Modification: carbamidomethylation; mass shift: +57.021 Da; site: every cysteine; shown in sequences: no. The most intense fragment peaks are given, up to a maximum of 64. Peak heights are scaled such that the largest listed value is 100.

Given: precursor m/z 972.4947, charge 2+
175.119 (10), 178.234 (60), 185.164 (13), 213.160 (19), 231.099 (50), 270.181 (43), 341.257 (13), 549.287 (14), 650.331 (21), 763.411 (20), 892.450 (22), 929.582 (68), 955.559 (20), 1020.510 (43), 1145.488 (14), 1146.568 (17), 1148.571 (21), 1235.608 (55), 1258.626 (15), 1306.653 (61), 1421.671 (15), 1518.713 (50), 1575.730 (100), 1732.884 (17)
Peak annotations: y14 1575.730, y11 1306.653, y10 1235.608, y13 1518.713, y8 1020.510, b3 270.181, y7 892.450, y5 650.331, y9 1148.571, y6 763.411, b2 213.160, y12 1421.671, y4 549.287, a2 185.164, y1 175.119
First choice: VLGVGPDASQQEITSTWR
Conf.: firm
Alternatives: n/a
Mods: none
Chemical formula: C84H134N24O29
Calculated mass: 1942.9749 Da
Share of listed intensity explained: 65%
Backbone bonds with an ion: 14 of 17
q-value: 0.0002
Source protein: DnaJ homolog subfamily C member 22 (LOC113507038, A0A7E5WXZ3)
Position in protein: 291-308
Organism: Trichoplusia ni
Precursor neutral mass: 1942.975 Da

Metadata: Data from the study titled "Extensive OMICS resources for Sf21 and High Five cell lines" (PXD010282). Species in the dataset: Spodoptera frugiperda and Trichoplusia ni. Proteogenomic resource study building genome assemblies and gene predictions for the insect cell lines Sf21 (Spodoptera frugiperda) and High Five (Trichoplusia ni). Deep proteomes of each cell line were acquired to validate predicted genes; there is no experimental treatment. The sample: strain: High Five; material: cells; extract: tryptic peptides, high pH reversed-phase prefractionated; method: MaxQuant Andromeda peak list, HCD FTMS. Protein cleavage by trypsin. The peak lists were processed by MaxQuant, which moves fragments of known charge to their 1+ m/z.